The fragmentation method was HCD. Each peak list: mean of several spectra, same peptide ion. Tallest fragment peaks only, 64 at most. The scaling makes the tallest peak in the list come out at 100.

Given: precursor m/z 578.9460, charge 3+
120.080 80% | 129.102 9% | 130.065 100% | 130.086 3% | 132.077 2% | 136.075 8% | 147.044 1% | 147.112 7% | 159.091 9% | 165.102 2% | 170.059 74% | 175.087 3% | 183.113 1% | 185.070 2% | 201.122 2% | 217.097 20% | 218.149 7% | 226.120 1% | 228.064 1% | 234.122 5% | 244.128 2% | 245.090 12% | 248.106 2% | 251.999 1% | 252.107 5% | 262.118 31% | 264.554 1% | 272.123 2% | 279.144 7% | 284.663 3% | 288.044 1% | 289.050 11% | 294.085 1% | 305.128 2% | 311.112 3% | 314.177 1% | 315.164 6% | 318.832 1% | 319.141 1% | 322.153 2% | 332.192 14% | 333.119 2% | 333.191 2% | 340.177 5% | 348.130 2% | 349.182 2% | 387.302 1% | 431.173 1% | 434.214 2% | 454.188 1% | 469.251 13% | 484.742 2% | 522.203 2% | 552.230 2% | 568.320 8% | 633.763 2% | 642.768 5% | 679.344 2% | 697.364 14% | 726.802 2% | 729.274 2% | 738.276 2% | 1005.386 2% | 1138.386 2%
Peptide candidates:
- F[+57.0215]NWYVDGVEVHNAK (very strong, 99%)
Mods: carbamidomethylation on F1 | Intensity explained: 38% | Backbone bonds with an ion: 8 of 13 | Stretches of unproven order: F1-N2, W3-V5, D6-V8
Interpreted peaks: 120.080 is Imm-F; 129.102 is y1-H2O; 130.086 is y1-NH3; 136.075 is Imm-Y; 147.112 is y1; 159.091 is Imm-W; 201.122 is y2-NH3; 218.149 is y2; 272.123 is internal VDG; 284.663 is y5++; 314.177 is y3-H2O; 315.164 is y3-NH3; 319.141 is b2; 332.192 is y3; 333.191 is y3 isotope; 340.177 is y6-H2O++; 349.182 is y6++; 469.251 is y4; 484.742 is y9++; 568.320 is y5; 679.344 is y6-H2O; 697.364 is y6